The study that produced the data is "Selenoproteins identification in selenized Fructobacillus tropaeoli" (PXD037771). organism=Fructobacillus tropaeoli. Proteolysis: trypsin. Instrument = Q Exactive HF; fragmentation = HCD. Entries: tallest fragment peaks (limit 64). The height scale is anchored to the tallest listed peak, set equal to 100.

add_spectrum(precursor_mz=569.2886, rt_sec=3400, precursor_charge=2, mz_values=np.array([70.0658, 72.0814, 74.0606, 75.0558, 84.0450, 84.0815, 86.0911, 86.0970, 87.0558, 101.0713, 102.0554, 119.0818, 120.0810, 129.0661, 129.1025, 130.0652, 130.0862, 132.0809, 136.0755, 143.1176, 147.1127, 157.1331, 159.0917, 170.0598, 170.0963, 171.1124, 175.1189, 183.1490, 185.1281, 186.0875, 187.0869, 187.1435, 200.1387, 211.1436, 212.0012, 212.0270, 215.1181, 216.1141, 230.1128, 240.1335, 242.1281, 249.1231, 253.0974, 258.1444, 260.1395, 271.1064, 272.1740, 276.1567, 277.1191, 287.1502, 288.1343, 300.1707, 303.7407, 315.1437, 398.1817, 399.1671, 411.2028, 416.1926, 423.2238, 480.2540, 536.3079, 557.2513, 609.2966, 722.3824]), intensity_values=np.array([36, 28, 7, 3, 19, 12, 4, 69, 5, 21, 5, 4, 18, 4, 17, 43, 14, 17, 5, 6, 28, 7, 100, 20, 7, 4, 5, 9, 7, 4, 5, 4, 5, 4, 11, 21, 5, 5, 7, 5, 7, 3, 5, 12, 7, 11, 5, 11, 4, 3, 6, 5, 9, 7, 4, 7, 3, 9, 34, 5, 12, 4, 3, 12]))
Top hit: WTQWIFEK
ID confidence: 99%
Other candidates: nothing close
Formula: C57H76N12O13
Calculated mass: 1136.5655 Da
Intensity explained: 58%
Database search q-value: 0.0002
Identified fragments:
147.1127 → y1+
276.1567 → y2+
423.2238 → y3+
536.3079 → y4+
722.3824 → y5+
288.1343 → b2+
416.1926 → b3+
129.1025 → y1-H2O+
130.0862 → y1-NH3+
258.1444 → y2-H2O+
398.1817 → b3-H2O+
399.1671 → b3-NH3+
260.1395 → a2+
230.1128 → internal TQ
249.1231 → internal FE-CO
272.1740 → internal WI-CO
277.1191 → internal FE
287.1502 → internal QW-CO
300.1707 → internal WI
315.1437 → internal QW
74.0606 → imm. T
84.0450 → imm. E-H2O
84.0815 → imm. K-NH3
86.0970 → imm. L/I
101.0713 → imm. Q
102.0554 → imm. E
120.0810 → imm. F
159.0917 → imm. W